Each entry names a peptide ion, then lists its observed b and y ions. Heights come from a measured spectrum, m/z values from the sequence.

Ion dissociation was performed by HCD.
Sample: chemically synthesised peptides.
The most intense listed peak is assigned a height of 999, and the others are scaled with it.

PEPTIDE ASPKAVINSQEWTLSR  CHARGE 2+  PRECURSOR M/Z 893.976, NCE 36
175.1190 : 230 [y1]
262.1510 : 140 [y2]
384.2242 : 70 [b4]
455.2613 : 350 [b5]
476.2827 : 160 [y4]
554.3297 : 170 [b6]
662.3621 : 280 [y5]
766.4150 : 50 [y13^2]
791.4046 : 50 [y6]
814.9414 : 180 [y14^2]
919.4632 : 150 [y7]
1006.4952 : 370 [y8]
1120.5382 : 749 [y9]
1233.6222 : 999 [y10]
1332.6907 : 689 [y11]
1403.7278 : 589 [y12]
1531.8228 : 70 [y13]

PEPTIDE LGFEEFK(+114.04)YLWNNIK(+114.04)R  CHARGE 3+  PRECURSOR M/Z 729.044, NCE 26
171.1128 : 130 [b2]
175.1190 : 250 [y1]
318.1812 : 160 [b3]
379.7170 : 70 [y5^2]
417.2568 : 280 [y2]
447.2238 : 140 [b4]
472.7567 : 500 [y6^2]
529.2987 : 190 [y7^2]
530.3409 : 240 [y3]
576.2664 : 110 [b5]
610.8304 : 160 [y8^2]
644.3839 : 460 [y4]
714.3533 : 170 [b10^2]
731.8993 : 220 [y9^2]
758.4268 : 999 [y5]
805.4335 : 460 [y10^2]
828.3963 : 80 [b12^2]
869.9548 : 539 [y11^2]
934.4761 : 619 [y12^2]
944.5061 : 979 [y6]
965.4727 : 200 [b7]
1006.0073 : 140 [b14^2]
1008.0103 : 290 [y13^2]
1036.5210 : 919 [y14^2]
1128.5360 : 320 [b8]
1220.6534 : 130 [y8]
1241.6201 : 350 [b9]

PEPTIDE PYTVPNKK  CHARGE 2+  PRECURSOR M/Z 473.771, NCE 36
147.1128 : 230 [y1]
261.1234 : 220 [b2]
275.2078 : 80 [y2]
362.1711 : 80 [b3]
486.3035 : 999 [y4]
585.3719 : 100 [y5]
686.4196 : 220 [y6]
849.4828 : 280 [y7]

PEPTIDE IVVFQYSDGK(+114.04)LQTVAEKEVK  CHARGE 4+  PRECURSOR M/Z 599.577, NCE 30
147.1128 : 140 [y1]
213.1598 : 919 [b2]
246.1812 : 230 [y2]
312.2282 : 110 [b3]
352.2029 : 20 [y6^2]
401.7371 : 30 [y7^2]
452.2609 : 30 [y8^2]
459.2966 : 20 [b4]
462.9366 : 10 [y11^3]
481.9437 : 20 [y12^3]
503.3188 : 100 [y4]
516.2902 : 30 [y9^2]
549.2967 : 20 [y14^3]
572.8323 : 90 [y10^2]
587.3552 : 40 [b5]
603.6511 : 20 [y15^3]
626.3220 : 20 [b10^2]
632.3614 : 100 [y5]
646.3373 : 80 [y16^3]
693.9012 : 50 [y11^2]
695.3601 : 280 [y17^3]
703.3985 : 380 [y6]
722.4119 : 310 [y12^2]
728.3829 : 130 [y18^3]
750.3986 : 40 [b19^3]
761.4058 : 30 [y19^3]
779.9254 : 220 [y13^2]
802.4669 : 160 [y7]
823.4414 : 569 [y14^2]
903.5146 : 250 [y8]
904.9731 : 999 [y15^2]
952.4775 : 30 [b8]
969.0024 : 310 [y16^2]
1031.5731 : 130 [y9]
1042.5366 : 230 [y17^2]
1144.6572 : 80 [y10]
1443.8165 : 20 [y12]

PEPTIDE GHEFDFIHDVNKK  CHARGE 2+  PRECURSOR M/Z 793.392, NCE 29
195.0876 : 999 [b2]
275.2078 : 69 [y2]
324.1302 : 655 [b3]
389.2507 : 103 [y3]
471.1987 : 69 [b4]
488.3191 : 138 [y4]
549.7356 : 103 [b9^2]
586.2256 : 172 [b5]
603.3461 : 207 [y5]
733.2940 : 138 [b6]
740.4050 : 310 [y6]
846.3781 : 138 [b7]
853.4890 : 103 [y7]
983.4370 : 103 [b8]
1000.5574 : 103 [y8]
1098.4640 : 69 [b9]
1115.5844 : 103 [y9]
1197.5323 : 103 [b10]
1262.6528 : 241 [y10]
1311.5753 : 69 [b11]
1391.6954 : 207 [y11]

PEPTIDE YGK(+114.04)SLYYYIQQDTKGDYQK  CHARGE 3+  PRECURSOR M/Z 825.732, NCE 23
147.1128 : 30 [y1]
420.2165 : 20 [y7^2]
438.2347 : 40 [y3]
463.2299 : 140 [b3]
541.7593 : 10 [y9^2]
550.2620 : 30 [b4]
605.7886 : 30 [y10^2]
610.2831 : 30 [y5]
662.3306 : 40 [y11^2]
663.3461 : 40 [b5]
743.8622 : 40 [y12^2]
761.3723 : 10 [b11^2]
826.4094 : 999 [b6]
839.4258 : 20 [y7]
906.9256 : 140 [y14^2]
954.4527 : 30 [y8]
963.4677 : 90 [y15^2]
989.4727 : 40 [b7]
1006.9836 : 320 [y16^2]
1019.4813 : 40 [b16^2]
1082.5112 : 40 [y9]
1101.0129 : 20 [b17^2]
1128.0526 : 40 [y17^2]
1152.5360 : 40 [b8]
1156.5634 : 50 [y18^2]
1210.5698 : 30 [y10]
1265.6201 : 20 [b9]
1323.6539 : 20 [y11]

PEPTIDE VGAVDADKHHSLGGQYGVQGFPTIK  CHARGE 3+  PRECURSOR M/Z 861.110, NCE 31
147.1128 : 200 [y1]
157.0972 : 527 [b2]
228.1343 : 890 [b3]
260.1969 : 218 [y2]
327.2027 : 109 [b4]
361.2445 : 73 [y3]
442.2296 : 54 [b5]
458.2973 : 999 [y4]
513.2667 : 36 [b6]
515.7569 : 54 [b10^2]
559.2729 : 109 [b11^2]
605.3657 : 109 [y5]
615.8149 : 54 [b12^2]
628.2937 : 73 [b7]
644.3256 : 91 [b13^2]
662.3872 : 345 [y6]
672.8364 : 54 [b14^2]
736.8657 : 164 [b15^2]
756.3887 : 36 [b8]
790.4457 : 236 [y7]
818.3973 : 127 [b16^2]
844.9414 : 91 [y16^2]
846.9081 : 182 [b17^2]
889.5142 : 91 [y8]
893.4476 : 36 [b9]
896.4423 : 127 [b18^2]
913.4708 : 127 [y17^2]
946.5356 : 309 [y9]
960.4716 : 91 [b19^2]
977.5183 : 109 [y18^2]
988.9823 : 145 [b20^2]
1030.5065 : 73 [b10]
1035.0317 : 54 [y19^2]
1062.5165 : 109 [b21^2]
1070.5503 : 127 [y20^2]
1109.5990 : 218 [y10]
1117.5385 : 18 [b11]
1128.0638 : 182 [y21^2]
1177.5980 : 54 [y22^2]
1213.1166 : 36 [y23^2]
1230.6226 : 18 [b12]
1237.6576 : 18 [y11]
1241.6273 : 54 [y24^2]
1294.6790 : 73 [y12]
1344.6655 : 36 [b14]
1351.7004 : 182 [y13]
1464.7845 : 73 [y14]
1551.8165 : 73 [y15]
1688.8755 : 36 [y16]